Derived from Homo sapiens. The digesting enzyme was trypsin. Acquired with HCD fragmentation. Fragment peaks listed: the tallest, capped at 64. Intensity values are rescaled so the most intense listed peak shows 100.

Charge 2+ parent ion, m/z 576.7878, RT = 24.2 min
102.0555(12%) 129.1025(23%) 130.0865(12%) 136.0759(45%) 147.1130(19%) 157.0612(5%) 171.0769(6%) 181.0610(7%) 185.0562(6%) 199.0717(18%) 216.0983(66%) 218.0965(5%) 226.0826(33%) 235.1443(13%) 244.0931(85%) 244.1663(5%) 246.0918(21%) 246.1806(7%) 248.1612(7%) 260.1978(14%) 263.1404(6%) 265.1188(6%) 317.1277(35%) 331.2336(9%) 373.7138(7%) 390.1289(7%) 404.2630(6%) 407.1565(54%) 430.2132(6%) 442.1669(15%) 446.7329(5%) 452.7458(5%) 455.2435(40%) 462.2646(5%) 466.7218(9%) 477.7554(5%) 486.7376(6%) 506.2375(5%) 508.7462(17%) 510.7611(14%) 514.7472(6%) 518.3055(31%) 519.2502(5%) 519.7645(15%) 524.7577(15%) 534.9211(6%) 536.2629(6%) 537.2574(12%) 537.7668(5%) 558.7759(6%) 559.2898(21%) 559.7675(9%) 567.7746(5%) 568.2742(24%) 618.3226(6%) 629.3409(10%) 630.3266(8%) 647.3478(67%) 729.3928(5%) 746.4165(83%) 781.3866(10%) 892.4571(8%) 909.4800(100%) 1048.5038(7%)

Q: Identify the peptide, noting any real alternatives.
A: NEYVENRTK
Posterior probability: 0.99

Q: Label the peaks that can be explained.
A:
102.0555,imm(E)
129.1025,y1-H2O
130.0865,y1-NH3
136.0759,imm(Y)
147.1130,y1
216.0983,a2
226.0826,b2-H2O
235.1443,int(YV-CO)
244.0931,b2
248.1612,y2
263.1404,int(YV)
373.7138,y6^2
390.1289,b3-NH3
404.2630,y3
407.1565,b3
446.7329,y7-NH3^2
455.2435,y7^2
510.7611,y8-H2O^2
518.3055,y4
519.7645,y8^2
568.2742,precursor-NH3^2
629.3409,y5-H2O
630.3266,y5-NH3
647.3478,y5
729.3928,y6-NH3
746.4165,y6
892.4571,y7-NH3
909.4800,y7

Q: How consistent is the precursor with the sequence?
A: Since the calculated m/z is 576.7858, the error works out to +3.4 ppm.

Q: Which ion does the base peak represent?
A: At m/z 909.4800 the ion is y7, which denotes the last 7 residues (YVENRTK), charge 1+.

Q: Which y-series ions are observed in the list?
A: y1, y2, y3, y4, y5, y6, y7 and y8.